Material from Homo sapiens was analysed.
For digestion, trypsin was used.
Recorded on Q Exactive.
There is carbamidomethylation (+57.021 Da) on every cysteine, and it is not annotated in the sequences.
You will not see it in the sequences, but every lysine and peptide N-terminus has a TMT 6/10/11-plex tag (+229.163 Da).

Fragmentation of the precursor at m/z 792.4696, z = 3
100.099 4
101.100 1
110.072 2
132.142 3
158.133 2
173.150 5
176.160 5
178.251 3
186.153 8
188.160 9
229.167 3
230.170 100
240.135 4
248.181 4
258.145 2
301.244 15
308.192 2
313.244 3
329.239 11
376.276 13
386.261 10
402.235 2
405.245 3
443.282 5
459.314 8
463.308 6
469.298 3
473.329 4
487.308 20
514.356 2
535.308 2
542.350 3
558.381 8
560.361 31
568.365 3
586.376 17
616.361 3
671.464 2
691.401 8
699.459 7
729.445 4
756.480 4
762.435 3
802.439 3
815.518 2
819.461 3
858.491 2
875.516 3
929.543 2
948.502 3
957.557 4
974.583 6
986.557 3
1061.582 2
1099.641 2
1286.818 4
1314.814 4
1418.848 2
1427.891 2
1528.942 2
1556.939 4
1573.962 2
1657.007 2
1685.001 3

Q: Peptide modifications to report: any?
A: No, there is none to report.

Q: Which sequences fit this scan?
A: VGTVIGSNKLEQMPSK
Match confidence: high, 99%

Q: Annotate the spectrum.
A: cleaved tag at 230.170; int. GTV-H2O at 240.135; int. GTV at 258.145; a1 at 301.244; b1 at 329.239; y1 at 376.276; b2 at 386.261; a3 at 459.314; y2 at 463.308; b3-H2O at 469.298; b3 at 487.308; y3-H2O at 542.350; a4 at 558.381; y3 at 560.361; b4-H2O at 568.365; b4 at 586.376; int. GSNK at 616.361; a5 at 671.464; y4 at 691.401; b5 at 699.459; b6 at 756.480; y5-NH3 at 802.439; y5 at 819.461; y6 at 948.502; b8 at 957.557; y7 at 1061.582; a9 at 1286.818; b9 at 1314.814; y8 at 1418.848; b10 at 1427.891; a11 at 1528.942; b11 at 1556.939; a12 at 1657.007; b12 at 1685.001

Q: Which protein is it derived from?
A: Poly [ADP-ribose] polymerase 1 (PARP1, P09874), residues 592 to 607.

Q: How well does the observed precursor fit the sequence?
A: The calculated m/z is 792.4694, so the error is +0.3 ppm.

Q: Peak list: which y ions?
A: y1, y2, y3, y4, y5, y6, y7 and y8.

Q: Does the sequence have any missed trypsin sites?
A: Total missed: 1 (after K9).